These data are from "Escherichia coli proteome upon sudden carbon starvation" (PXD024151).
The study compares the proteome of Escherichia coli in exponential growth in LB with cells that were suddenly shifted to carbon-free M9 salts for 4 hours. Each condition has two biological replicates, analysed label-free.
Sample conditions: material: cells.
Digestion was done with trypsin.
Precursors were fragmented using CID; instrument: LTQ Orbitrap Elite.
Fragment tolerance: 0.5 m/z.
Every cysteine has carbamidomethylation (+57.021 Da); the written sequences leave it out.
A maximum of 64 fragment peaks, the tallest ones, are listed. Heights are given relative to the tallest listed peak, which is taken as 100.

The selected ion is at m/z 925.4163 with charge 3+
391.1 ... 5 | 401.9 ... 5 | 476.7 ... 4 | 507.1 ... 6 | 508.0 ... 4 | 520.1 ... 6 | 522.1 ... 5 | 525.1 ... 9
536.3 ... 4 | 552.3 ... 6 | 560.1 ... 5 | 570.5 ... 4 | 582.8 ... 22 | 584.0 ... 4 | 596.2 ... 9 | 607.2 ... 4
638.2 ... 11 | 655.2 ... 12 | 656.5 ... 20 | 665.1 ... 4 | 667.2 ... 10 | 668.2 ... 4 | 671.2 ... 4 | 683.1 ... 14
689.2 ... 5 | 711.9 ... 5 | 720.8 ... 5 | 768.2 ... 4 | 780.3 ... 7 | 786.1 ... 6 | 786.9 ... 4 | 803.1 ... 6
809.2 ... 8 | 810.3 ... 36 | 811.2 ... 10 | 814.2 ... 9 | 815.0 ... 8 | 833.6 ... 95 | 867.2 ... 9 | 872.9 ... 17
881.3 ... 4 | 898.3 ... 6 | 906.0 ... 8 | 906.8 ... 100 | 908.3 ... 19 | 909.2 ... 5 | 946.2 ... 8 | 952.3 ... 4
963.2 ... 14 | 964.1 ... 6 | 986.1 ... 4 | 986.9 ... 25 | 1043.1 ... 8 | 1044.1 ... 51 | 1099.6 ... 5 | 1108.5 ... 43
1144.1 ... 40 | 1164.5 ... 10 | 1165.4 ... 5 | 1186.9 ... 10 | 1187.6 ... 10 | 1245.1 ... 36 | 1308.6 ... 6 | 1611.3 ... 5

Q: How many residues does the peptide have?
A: Length: 26 residues.

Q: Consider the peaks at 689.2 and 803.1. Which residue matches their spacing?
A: The spacing comes out at 113.9. That corresponds to asparagine (N), residue mass 114.0.

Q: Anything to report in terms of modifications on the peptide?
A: No modification to report.

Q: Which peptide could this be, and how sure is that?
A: SAQDSAENCPSGMQFPDTAIAHANVR (confident, 99%)

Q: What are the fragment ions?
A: y5 596.2 | y6 667.2 | y7 780.3 | y9 952.3 | y9²⁺ 476.7 | y11 1164.5 | y11²⁺ 582.8 | y12²⁺ 656.5 | y15²⁺ 814.2 | y17²⁺ 906.8 | y18²⁺ 986.9 | y20²⁺ 1108.5 | y22²⁺ 1186.9 | y24²⁺ 1308.6 | y24³⁺ 872.9 | b4 401.9 | b6 560.1 | b7 689.2 | b8 803.1 | b9 963.2 | b7-H2O 671.2 | b9-NH3 946.2 | b9 13C 964.1 | y11 13C 1165.4

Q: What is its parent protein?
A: Protein YjdN (yjdN, P16681), residues 40 to 65.